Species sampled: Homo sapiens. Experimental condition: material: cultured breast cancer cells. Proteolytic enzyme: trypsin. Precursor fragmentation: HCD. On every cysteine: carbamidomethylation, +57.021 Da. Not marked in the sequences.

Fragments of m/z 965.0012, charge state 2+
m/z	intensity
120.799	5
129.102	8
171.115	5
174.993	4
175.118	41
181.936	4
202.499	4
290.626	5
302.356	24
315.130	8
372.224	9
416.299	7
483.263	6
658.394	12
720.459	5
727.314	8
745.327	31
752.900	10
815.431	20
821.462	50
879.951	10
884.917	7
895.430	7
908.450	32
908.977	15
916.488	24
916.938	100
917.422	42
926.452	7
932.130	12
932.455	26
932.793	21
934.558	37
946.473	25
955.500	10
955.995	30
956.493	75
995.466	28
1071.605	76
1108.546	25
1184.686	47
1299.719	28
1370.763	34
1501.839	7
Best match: LGEQMADLHLYNQKLR (0.99)
Monoisotopic mass: 1927.9938 Da; Error: -3.1 ppm; Bond coverage: 12 of 15; Protein match: Fructosamine-3-kinase (FN3K, Q9H479); Residues: 103-118; Species: Homo sapiens
Peak identities: b2 171.115; y1 175.118; internal-GEQ 315.130; y3 416.299; y5 658.394; b7-H2O 727.314; b7 745.327; y13++ 815.431; y6 821.462; y14++ 879.951; y15++ 908.450; y7 934.558; precursor-H2O++ 955.995; precursor-NH3++ 956.493; b9 995.466; y8 1071.605; b10 1108.546; y9 1184.686; y10 1299.719; y11 1370.763